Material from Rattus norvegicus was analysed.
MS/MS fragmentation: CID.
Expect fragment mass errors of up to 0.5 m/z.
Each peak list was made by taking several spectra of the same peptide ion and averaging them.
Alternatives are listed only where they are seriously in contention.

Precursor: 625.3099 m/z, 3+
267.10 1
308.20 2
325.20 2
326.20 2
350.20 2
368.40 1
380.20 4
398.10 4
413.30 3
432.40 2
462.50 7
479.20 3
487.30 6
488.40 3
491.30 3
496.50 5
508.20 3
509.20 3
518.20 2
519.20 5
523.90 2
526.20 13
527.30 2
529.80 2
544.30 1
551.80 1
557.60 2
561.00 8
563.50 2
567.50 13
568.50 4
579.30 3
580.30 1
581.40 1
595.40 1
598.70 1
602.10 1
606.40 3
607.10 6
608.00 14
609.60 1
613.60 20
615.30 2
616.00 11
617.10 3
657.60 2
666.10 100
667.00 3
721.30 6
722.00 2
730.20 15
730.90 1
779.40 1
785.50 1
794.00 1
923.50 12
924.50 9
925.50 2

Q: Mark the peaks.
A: 579.30 [y5]; 496.50 [y8++]; 666.10 [y11++]; 730.20 [y12++]; 398.10 [b4-H2O]; 526.20 [b5-H2O]; 580.30 [y5 M+1]

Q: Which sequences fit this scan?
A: EGTQQPIEQQRPSGYR (prob. 0.99)